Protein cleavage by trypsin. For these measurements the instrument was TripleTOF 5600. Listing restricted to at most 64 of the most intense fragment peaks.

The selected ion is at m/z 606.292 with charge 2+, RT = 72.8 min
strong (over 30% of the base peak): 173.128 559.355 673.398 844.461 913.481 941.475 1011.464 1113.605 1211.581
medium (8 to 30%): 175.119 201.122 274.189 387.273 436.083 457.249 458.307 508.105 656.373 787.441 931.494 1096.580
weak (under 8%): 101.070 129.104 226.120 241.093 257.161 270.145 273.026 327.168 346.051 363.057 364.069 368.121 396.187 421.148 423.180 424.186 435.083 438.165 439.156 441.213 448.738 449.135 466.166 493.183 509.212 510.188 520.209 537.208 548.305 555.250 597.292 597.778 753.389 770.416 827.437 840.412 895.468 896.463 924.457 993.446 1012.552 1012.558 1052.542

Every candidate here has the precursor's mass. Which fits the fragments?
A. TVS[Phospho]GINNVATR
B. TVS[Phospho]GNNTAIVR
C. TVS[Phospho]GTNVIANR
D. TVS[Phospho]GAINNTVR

TVS[Phospho]GNNTAIVR, option B. Matched b and y ions stand at 6 for A, 11 for B, 6 for C and 7 for D.

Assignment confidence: almost certain
Peak identities:
1211.58 parent+
913.48 y9-H3PO4+
1011.46 y9+
173.13 a2+
844.46 y8+
673.40 y6+
559.36 y5+
458.31 y4+
787.44 y7+
274.19 y2+
387.27 y3+
201.12 b2+
175.12 y1+
457.25 y9-H3PO4++
656.37 y6-NH3+
257.16 y2-NH3+
993.45 y9-H2O+
827.44 y8-NH3+
770.42 y7-NH3+
597.29 parent-H2O++
327.17 b4-H3PO4+
597.78 parent-NH3++
368.12 b3+
270.15 b3-H3PO4+
1012.55 y10-H3PO4+
555.25 b6-H3PO4+
441.21 b5-H3PO4+
840.41 b9-H3PO4+